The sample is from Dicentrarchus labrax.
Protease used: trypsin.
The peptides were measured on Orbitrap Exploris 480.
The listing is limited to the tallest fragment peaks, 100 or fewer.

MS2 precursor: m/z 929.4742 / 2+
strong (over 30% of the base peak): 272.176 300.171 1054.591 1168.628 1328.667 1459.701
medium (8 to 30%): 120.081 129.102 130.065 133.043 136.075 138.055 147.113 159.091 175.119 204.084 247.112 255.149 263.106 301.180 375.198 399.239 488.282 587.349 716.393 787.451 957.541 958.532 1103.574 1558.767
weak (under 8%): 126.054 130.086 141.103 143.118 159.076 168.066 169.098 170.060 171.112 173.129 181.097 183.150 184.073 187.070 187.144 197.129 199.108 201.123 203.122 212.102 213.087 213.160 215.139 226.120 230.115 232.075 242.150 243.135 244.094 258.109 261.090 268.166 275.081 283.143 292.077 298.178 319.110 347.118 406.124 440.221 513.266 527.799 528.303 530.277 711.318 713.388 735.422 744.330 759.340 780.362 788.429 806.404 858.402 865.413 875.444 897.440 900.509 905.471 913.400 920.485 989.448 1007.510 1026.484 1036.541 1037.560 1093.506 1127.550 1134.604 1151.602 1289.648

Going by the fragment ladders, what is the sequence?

Given a precursor m/z of 929.4742 and a charge of 2+, the neutral mass equals 1856.934 Da.

The y series is read from the C-terminus and starts from water plus a proton (19.018):
y1 175.119: +156.101 = R
y3 375.198: +200.079 = a gap that could be A + E
y4 488.282: +113.084 = L/I
y5 587.349: +99.067 = V
y6 716.393: +129.044 = E
y8 900.509: +184.116 = a gap that could be A + L/I
y9 957.541: +57.032 = G
y10 1054.591: +97.050 = P
y11 1168.628: +114.037 = N
y12 1328.667: +160.039 = C(+57.02)
y13 1459.701: +131.034 = M
y14 1558.767: +99.066 = V
MH+ exceeds the last y ion by 299.17, corresponding to a gap that could be L/I + W

b ions: N-terminus first, starting mass one proton (1.007):
b2 300.171: +299.164 = a gap that could be L/I + W
b3 399.239: +99.068 = V
b4 530.277: +131.038 = M

Sequence with mass gaps: {299.164}VMC[Carbamidomethyl]NPG{184.116}EVL{200.079}R. L is written for L/I.

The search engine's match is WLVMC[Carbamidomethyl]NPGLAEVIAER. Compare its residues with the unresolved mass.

Gap 299.164 -> WL (299.163)
Gap 184.116 -> LA (184.121)
Gap 200.079 -> AE (200.080)
The whole peptide comes to 1856.928 Da, against 1856.934 measured.

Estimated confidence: 0.99
Peaks accounted for: 1054.591 y(10), 300.171 b(2), 272.176 a(2), 1459.701 y(13), 1328.667 y(12), 1168.628 y(11), 399.239 b(3), 159.091 imm W, 1558.767 y(14), 175.119 y(1), 133.043 imm C(cam), 957.541 y(9), 375.198 y(3), 488.282 y(4), 587.349 y(5), 716.393 y(6), 171.112 internal-GL, 900.509 y(8), 1151.602 y(11)-NH3, 292.077 internal-MC[Carbamidomethyl], 406.124 internal-MC[Carbamidomethyl]N, 213.160 internal-LV, 275.081 internal-C[Carbamidomethyl]N, 1037.560 y(10)-NH3, 528.303 y(10)++ isotope, 527.799 y(10)++, 143.118 internal-GL-CO, 212.102 internal-NP, 242.150 internal-GLA, 530.277 b(4), 268.166 internal-PGL